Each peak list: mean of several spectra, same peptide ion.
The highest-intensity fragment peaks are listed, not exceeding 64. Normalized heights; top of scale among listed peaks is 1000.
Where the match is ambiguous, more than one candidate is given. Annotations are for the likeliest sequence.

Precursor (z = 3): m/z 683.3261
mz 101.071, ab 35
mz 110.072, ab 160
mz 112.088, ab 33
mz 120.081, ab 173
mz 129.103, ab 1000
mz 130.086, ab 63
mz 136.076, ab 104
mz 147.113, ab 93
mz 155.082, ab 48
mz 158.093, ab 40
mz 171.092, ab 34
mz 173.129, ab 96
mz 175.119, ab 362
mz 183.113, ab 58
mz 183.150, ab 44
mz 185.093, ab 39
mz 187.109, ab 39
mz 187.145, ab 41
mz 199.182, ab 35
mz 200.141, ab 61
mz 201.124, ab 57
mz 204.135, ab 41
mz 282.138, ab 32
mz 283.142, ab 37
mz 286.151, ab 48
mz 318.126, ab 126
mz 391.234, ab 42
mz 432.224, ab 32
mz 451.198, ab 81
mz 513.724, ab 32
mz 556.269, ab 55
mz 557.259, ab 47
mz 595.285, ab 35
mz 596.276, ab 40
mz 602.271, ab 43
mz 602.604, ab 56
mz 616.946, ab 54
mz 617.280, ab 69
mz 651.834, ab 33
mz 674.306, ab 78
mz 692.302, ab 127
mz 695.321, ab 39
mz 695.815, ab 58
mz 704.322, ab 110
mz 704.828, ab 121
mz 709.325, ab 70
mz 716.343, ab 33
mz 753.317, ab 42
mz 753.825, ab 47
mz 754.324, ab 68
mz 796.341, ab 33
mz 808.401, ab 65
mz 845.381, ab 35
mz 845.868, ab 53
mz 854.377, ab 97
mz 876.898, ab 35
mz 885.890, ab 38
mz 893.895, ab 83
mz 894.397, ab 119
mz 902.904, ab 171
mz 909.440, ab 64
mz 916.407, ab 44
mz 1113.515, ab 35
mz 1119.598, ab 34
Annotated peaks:
- y1, 175.12
- y3, 432.22
- y4, 595.29
- y5, 709.33
- y6, 808.40
- y7, 909.44
- y9, 1119.60
- y15^3, 616.95
- b2, 200.14
- b6^2, 318.13
- b9^2, 513.72
- y1-17, 158.09
- y2-18, 286.15
- y5-17, 692.30
- y15-17^2, 916.41
- b2-17, 183.11
- internal PGQ, 283.14
- Q immonium, 101.07
- R-17 immonium, 112.09
- F immonium, 120.08
- Y immonium, 136.08
- y15^3 13C, 617.28
Candidates:
- AKPGQDFFPLTVNYQER with a potassium ion in place of a proton (+37.956 Da); the site is not settled, 99%
From protein: Polyribonucleotide nucleotidyltransferase (pnp, P05055)

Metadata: Species of origin: Escherichia coli. Fragmented using HCD.